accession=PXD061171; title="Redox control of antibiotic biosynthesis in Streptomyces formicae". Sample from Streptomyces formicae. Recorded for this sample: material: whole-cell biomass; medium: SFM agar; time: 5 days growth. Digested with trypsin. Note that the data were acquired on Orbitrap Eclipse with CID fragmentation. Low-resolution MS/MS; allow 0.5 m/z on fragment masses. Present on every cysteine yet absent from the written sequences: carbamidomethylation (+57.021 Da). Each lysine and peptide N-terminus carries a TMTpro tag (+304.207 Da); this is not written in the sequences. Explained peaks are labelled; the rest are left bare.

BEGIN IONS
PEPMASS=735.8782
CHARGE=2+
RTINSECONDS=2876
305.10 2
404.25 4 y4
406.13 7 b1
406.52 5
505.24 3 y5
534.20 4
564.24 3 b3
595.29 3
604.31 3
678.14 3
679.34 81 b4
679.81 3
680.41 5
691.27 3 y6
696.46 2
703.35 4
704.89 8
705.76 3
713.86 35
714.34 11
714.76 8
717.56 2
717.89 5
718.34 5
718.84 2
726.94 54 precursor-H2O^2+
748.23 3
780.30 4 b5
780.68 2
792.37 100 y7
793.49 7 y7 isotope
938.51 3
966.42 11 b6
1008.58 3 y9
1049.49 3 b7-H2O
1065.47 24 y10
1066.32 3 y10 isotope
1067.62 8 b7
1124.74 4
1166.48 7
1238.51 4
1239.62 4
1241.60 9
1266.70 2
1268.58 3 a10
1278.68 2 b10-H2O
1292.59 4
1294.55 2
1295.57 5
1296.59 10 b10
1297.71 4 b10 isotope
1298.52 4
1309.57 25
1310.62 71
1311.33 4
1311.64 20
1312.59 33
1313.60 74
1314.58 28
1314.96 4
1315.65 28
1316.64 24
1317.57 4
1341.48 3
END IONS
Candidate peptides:
* TGTDTWTGTAR | confident, 99%
PTMs: only the fixed ones
Molecular formula: C56[13C]7H100N16[15N]2O22
Monoisotopic mass: 1469.7435 Da
Error: -1.1 ppm
Explained intensity: 41%
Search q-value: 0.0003
From protein: Secreted protein (KY5_0109c, A0A291Q0V4)
Protein positions: 149-159